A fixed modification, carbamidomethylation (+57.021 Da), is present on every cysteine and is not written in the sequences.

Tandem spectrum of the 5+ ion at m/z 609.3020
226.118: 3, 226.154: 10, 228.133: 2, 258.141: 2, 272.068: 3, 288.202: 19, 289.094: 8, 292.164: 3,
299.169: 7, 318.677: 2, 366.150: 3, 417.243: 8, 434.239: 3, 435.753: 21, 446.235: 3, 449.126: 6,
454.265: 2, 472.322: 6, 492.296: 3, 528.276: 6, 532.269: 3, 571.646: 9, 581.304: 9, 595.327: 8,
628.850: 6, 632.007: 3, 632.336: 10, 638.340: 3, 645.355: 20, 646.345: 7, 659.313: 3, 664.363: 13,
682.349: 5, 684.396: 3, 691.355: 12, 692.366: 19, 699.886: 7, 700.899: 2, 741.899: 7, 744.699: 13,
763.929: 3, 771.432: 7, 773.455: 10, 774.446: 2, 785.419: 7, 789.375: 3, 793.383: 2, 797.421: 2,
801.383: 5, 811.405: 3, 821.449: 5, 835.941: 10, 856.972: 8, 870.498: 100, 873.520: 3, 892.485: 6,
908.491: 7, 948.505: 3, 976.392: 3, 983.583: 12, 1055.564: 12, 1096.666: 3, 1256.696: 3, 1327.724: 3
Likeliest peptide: YKAAFTECCQAADKAACLLPKLDELR
Match probability: 99%
Mods: only the fixed ones
Chemical formula: C131H212N36O41S3
Explained intensity: 63%
Cleavages seen: 20 of 25
From protein: Albumin (ALB, P02768)
Protein positions: 185-210
Labelled peaks: 288.202 = y2 | 417.243 = y3 | 532.269 = y4 | 645.355 = y5 | 870.498 = y7 | 435.753 = y7++ | 983.583 = y8 | 492.296 = y8++ | 1096.666 = y9 | 1256.696 = y10 | 628.850 = y10++ | 1327.724 = y11 | 699.886 = y12++ | 763.929 = y13++ | 821.449 = y14++ | 856.972 = y15++ | 571.646 = y15+++ | 892.485 = y16++ | 595.327 = y16+++ | 691.355 = y18+++ | 744.699 = y19+++ | 292.164 = b2 | 434.239 = b4 | 581.304 = b5 | 682.349 = b6 | 793.383 = b7-H2O | 226.154 = internal PK | 289.094 = internal CQ | 449.126 = internal CCQ | 454.265 = internal PKLD

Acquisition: The sample was prepared from Homo sapiens. Recorded for this sample: material: urine; method: MStern blot, Q Exactive, 75 min gradient, DDA. The proteins underwent trypsin digestion. MS/MS fragmentation: HCD.